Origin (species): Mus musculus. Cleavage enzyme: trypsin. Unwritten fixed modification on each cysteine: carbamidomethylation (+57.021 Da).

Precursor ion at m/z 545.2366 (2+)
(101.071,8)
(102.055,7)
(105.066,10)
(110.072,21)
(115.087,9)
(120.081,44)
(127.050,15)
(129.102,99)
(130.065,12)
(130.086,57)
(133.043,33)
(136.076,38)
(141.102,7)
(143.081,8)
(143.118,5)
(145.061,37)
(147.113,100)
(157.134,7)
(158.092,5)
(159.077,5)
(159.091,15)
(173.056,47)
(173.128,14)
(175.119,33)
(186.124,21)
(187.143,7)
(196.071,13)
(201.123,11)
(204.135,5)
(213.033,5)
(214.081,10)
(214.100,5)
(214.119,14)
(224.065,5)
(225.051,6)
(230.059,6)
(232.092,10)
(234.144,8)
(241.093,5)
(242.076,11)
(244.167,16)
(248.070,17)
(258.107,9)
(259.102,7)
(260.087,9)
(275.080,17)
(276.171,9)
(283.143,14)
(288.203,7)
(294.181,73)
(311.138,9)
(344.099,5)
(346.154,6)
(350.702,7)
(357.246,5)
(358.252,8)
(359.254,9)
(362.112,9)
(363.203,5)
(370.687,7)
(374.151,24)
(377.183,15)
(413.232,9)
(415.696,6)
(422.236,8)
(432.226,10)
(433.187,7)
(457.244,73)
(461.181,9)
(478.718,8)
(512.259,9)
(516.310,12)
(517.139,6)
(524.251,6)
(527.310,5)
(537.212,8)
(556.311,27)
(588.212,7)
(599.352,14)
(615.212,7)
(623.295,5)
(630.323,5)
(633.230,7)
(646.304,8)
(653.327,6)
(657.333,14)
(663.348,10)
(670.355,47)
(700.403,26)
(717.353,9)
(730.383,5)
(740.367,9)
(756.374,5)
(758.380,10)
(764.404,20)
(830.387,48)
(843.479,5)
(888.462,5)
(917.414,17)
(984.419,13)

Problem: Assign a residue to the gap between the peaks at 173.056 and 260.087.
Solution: A residue mass of 87.032, that of serine (S), matches the observed gap of 87.031.

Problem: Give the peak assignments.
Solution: 147.113 y1, 294.181 y2, 457.244 y3, 556.311 y4, 670.355 y5, 830.387 y6, 415.696 y6^2, 917.414 y7, 173.056 b2, 260.087 b3, 633.230 b6, 129.102 y1-H2O, 130.086 y1-NH3, 276.171 y2-H2O, 653.327 y5-NH3, 478.718 y8-H2O^2, 242.076 b3-H2O, 517.139 b5-NH3, 145.061 a2, 232.092 a3, 186.124 NV-CO internal, 214.119 NV internal, 230.059 SC-H2O internal, 248.070 SC internal, 275.080 CN internal, 283.143 YF-CO internal, 311.138 YF internal, 344.099 SCN-H2O internal, 362.112 SCN internal, 374.151 CNV internal, 377.183 NVY internal, 461.181 SCNV internal, 524.251 NVYF internal, 537.212 CNVY internal, 120.081 imm. F, 133.043 imm. C(cam), 136.076 imm. Y

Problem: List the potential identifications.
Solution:
#1 DGSCNVYFK 0.99
Further peaks fit a co-eluting peptide: RKAEGDTLTM(ox)EVLR (3+, m/z 545.62): 175.119 y1, 288.203 y2, 516.310 y4, 657.333 b6, 663.348 y5, 758.380 b7